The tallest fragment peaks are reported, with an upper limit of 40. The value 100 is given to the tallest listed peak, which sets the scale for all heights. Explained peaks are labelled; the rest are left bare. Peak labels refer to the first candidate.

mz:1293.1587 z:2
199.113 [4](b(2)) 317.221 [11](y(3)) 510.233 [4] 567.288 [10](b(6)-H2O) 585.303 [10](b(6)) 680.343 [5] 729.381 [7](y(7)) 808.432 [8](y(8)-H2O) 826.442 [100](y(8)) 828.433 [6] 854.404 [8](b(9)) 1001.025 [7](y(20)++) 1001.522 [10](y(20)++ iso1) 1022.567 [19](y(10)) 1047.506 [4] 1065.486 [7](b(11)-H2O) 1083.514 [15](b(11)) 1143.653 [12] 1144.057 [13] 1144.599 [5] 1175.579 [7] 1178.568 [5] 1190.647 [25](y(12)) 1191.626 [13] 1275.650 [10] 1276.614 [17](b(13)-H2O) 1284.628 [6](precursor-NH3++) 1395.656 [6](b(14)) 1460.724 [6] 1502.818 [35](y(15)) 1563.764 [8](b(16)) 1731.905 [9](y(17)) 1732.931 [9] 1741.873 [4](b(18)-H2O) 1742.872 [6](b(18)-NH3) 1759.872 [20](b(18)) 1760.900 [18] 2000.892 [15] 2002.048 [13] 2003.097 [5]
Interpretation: TPTPSTPGDTQPNTPAPVPPAEDGIK [fairly confident, 90%]
Theoretical neutral mass: 2584.2657 Da
Precursor error: +14.4 ppm
Intensity explained: 70%
From protein: Chromodomain-helicase-DNA-binding protein 4 (CHD4, Q14839)
Species: Homo sapiens
Residues the ladder does not order: T1-P2, T3-T6, P7-D9, T10-Q11, P12-T14, P15-A16, P17-V18, P20-D23, G24-K26

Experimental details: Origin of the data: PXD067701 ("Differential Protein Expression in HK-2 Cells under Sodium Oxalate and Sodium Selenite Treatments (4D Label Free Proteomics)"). The sample under study is from Homo sapiens. Experimental condition: strain: HK-2; material: cells. The digest was prepared with trypsin. MS/MS on Q Exactive, fragmentation by HCD.